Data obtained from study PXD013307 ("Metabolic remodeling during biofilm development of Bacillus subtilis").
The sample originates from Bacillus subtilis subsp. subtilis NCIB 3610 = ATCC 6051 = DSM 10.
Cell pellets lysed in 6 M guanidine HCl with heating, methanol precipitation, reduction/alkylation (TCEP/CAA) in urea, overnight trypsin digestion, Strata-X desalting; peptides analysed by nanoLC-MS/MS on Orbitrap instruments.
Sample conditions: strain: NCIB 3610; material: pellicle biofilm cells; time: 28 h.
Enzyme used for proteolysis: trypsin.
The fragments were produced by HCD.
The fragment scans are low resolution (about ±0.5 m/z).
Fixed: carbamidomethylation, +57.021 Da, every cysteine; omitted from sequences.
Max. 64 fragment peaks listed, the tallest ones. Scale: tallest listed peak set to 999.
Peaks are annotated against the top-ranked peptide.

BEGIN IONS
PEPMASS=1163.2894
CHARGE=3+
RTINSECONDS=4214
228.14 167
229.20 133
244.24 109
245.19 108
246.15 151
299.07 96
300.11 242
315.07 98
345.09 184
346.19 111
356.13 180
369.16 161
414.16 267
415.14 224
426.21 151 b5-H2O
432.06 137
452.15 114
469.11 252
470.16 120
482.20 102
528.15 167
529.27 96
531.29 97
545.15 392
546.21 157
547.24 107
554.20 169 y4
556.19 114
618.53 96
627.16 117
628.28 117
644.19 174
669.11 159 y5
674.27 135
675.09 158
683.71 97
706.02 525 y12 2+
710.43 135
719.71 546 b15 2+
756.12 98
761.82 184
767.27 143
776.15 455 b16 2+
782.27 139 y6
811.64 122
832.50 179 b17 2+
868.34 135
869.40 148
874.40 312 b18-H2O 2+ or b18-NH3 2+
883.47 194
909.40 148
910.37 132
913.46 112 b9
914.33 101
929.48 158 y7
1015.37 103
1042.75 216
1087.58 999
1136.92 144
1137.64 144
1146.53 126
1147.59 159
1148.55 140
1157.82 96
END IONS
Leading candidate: TTSGPAIERPGDLAAILTALEPGDVLFIDEIHR (0.90)
PTMs: none | Formula: C155H251N41O50 | Calculated monoisotopic mass: 3486.8358 Da | Bond coverage: 9 of 32 | Protein: Holliday junction branch migration complex subunit RuvB (ruvB, O32055) | Residues: 83-115 | Species: Bacillus subtilis | Neutral mass: 3486.846 Da